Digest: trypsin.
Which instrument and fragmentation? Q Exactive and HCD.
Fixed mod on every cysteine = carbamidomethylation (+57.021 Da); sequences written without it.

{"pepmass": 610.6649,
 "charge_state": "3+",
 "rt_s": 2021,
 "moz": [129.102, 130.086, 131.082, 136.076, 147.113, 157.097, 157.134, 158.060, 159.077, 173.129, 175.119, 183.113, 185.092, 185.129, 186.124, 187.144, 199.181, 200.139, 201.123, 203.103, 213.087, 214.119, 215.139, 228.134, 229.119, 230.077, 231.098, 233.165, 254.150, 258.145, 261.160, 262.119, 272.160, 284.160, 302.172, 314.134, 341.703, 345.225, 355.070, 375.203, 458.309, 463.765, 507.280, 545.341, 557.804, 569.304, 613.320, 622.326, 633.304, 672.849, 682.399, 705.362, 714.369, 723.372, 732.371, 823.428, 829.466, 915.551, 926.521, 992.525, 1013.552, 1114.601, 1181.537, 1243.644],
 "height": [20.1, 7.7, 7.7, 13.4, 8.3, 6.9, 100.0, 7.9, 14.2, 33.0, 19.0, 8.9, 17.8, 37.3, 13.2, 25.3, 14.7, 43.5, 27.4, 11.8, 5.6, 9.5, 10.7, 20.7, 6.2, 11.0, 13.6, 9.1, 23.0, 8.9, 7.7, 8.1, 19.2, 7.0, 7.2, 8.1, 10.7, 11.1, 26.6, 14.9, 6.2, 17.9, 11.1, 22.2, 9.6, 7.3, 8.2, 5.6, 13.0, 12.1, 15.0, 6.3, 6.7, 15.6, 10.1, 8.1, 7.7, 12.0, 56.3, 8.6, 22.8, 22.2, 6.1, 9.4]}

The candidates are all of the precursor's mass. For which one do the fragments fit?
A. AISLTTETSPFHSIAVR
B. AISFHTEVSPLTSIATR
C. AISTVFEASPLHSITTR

Option A: AISLTTETSPFHSIAVR. Matches (b and y ions) = 20 for A, 4 for B and 4 for C.

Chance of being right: 99%
Assignments:
157.134	a2
926.521	y8
185.129	b2
173.129	internal IS-CO
201.123	internal IS
187.144	internal LT-CO
254.150	b3-H2O
1013.552	y9
1114.601	y10
545.341	y5
272.160	b3
175.119	y1
463.765	y8 2+
185.092	internal SP
723.372	y13 2+
682.399	y6
231.098	internal TE
672.849	y12 2+
203.103	internal TT
345.225	y3
507.280	y9 2+
215.139	internal LT
341.703	y6 2+
557.804	y10 2+
1243.644	y11
183.113	internal IS-H2O
613.320	y11-H2O 2+
823.428	y15 2+
829.466	y7
302.172	internal SLT
284.160	internal SLT-H2O
157.097	internal SP-CO
714.369	y13-H2O 2+
458.309	y4
213.087	internal TE-H2O
622.326	y11 2+
Probably co-isolated: NIFLVGPM[+15.9949]GAGK (2+, m/z 610.33): y1 147.113, b2 228.134, b3 375.203, y7 633.304, y8 732.371, y10 992.525